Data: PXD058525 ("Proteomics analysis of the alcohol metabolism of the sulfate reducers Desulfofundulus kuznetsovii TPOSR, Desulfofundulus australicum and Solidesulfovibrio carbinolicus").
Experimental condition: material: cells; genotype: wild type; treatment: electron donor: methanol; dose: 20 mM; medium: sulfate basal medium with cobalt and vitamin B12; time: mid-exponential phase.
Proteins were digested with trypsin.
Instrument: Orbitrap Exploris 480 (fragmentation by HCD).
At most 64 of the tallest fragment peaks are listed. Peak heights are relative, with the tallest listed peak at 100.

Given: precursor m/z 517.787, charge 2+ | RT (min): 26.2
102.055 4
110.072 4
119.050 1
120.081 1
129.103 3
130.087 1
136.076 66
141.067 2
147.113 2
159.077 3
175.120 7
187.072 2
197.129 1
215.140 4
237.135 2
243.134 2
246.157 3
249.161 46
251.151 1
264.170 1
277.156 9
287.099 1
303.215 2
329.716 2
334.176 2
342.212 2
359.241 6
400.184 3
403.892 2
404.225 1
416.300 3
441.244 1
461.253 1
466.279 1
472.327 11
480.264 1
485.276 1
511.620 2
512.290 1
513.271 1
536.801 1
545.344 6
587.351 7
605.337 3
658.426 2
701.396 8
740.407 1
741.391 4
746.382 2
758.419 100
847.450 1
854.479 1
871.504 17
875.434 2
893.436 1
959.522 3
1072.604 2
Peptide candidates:
  YLGNDILAR - 99%
Formula: C46H75N13O14 | Calculated mass: 1033.5556 Da | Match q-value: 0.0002 | Protein match: Hydrogenase expression/formation protein HypE (hypE, A0A4P6HN90) | Location: 26-34 | Precursor neutral mass: 1033.559 Da | Order not fixed by the main ion series: none
What each peak is: y(7) = 758.419, imm. Y = 136.076, a(2) = 249.161, y(8) = 871.504, y(4) = 472.327, b(2) = 277.156, y(6) = 701.396, y(1) = 175.120, y(5) = 587.351, y(3) = 359.241, y(7)-NH3 = 741.391, y(2) = 246.157, int(LGND) = 400.184, b(3) = 334.176, y(3)-NH3 = 342.212, int(GND) = 287.099, y(8)-NH3 = 854.479, y(7)-H2O = 740.407